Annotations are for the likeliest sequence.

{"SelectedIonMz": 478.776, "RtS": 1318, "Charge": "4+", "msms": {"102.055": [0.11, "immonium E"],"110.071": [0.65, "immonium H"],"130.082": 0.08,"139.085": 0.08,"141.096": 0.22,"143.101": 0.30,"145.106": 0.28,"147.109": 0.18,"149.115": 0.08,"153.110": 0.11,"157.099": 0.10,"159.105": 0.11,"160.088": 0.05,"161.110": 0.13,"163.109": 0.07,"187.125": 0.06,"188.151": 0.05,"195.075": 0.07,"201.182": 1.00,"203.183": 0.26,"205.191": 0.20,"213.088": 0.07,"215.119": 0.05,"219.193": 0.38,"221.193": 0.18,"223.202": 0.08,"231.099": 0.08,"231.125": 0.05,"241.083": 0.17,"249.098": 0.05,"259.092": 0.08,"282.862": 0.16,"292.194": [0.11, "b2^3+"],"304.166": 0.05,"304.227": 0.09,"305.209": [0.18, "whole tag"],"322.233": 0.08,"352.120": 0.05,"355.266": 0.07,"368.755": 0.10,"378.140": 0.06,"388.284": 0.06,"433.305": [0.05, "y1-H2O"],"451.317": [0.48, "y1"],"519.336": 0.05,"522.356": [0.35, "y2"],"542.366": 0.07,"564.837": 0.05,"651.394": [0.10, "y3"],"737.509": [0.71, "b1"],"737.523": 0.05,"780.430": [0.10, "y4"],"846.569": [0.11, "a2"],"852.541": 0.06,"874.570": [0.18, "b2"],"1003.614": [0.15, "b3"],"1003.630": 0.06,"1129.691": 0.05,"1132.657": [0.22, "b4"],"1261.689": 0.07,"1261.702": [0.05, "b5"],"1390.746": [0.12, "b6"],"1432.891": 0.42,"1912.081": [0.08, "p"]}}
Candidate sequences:
1. [iTRAQ8plex]-K[iTRAQ8plex]HEEEEAK[iTRAQ8plex] 99%
Elemental formula: C62[13C]21H138N21[15N]3O26
Calculated monoisotopic mass: 1911.0830 Da
Bonds covered: 7 of 7
Precursor neutral mass: 1911.075 Da

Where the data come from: Biological source: Homo sapiens. Conditions of this sample: strain: Calu-3; material: cells. The protein sample was treated with trypsin for digestion. MS used: TripleTOF 5600.